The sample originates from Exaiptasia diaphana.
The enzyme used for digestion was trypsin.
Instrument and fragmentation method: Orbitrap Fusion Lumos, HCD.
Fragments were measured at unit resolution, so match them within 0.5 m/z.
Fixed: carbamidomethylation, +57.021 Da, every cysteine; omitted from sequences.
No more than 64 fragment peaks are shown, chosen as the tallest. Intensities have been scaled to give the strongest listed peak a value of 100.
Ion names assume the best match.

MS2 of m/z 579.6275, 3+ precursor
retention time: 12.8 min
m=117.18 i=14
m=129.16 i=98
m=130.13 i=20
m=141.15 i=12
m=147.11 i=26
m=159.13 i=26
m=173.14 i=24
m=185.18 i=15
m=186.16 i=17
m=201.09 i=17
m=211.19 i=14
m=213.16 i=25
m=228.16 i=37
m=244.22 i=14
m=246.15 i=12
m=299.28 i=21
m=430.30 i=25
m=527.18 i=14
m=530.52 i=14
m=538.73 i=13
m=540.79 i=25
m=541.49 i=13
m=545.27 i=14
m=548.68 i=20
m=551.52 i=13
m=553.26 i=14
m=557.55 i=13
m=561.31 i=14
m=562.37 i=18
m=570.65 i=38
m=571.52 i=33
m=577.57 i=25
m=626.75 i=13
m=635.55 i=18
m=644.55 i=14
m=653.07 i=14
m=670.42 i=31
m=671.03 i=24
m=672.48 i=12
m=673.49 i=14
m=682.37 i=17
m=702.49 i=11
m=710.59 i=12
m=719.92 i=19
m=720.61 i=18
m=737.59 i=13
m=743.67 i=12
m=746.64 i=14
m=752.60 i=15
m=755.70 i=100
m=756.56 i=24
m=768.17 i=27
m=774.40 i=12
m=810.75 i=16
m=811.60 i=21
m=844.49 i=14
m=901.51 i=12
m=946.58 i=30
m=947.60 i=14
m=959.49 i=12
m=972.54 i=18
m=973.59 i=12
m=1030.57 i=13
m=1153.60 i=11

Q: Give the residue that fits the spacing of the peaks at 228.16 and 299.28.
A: Peak-to-peak difference 71.12; matches alanine (A), residue mass 71.04.

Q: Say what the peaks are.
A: 430.30 y_4; 672.48 y_6 +NK; 844.49 y_8 +GD; 959.49 y_9 +D; 548.68 y_10 2+ +H; 1153.60 y_11 +G; 577.57 y_11 2+; 626.75 y_12 2+ +V; 670.42 y_13 2+ +S; 719.92 y_14 2+ +V; 755.70 y_15 2+ +A; 228.16 b_2 +VQ; 299.28 b_3 +A; 211.19 b_2-NH3

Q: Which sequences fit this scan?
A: VQAVSVGHDGDNKPGTR (very strong, 99%)